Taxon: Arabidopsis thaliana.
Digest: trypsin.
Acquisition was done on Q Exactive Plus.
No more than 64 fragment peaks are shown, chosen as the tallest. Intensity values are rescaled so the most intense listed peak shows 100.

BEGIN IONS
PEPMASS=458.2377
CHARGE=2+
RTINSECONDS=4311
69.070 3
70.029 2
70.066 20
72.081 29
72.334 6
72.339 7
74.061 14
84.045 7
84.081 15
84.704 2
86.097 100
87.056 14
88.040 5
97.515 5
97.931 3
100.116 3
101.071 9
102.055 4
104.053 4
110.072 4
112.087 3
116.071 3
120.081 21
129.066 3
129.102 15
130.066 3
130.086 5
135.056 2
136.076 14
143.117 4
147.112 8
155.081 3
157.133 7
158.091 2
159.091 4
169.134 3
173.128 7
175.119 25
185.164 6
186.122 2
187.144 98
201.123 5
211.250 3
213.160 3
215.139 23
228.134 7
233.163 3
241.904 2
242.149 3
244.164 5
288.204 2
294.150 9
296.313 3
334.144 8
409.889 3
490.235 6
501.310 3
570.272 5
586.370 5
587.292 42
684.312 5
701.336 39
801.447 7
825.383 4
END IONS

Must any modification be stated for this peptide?
No, none.

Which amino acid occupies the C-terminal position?
The residue is arginine (R).

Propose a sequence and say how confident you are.
  TLNPWER (fairly confident, 95%)

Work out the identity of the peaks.
175.119 [y1], 490.235 [y3], 587.292 [y4], 294.150 [y4 2+], 701.336 [y5], 215.139 [b2], 158.091 [y1-NH3], 684.312 [y5-NH3], 74.061 [a1], 187.144 [a2], 228.134 [internal LN], 70.066 [imm P], 84.045 [imm E-H2O], 86.097 [imm L/I], 87.056 [imm N], 102.055 [imm E], 112.087 [imm R-NH3], 159.091 [imm W]

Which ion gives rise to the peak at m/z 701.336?
The ion observed at m/z 701.336 is y5. It represents the last 5 residues (NPWER), charge 1+.

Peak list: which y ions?
y1, y3, y4 and y5.

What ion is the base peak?
Assignment for m/z 86.097: imm L/I, i.e. the immonium ion of leucine or isoleucine.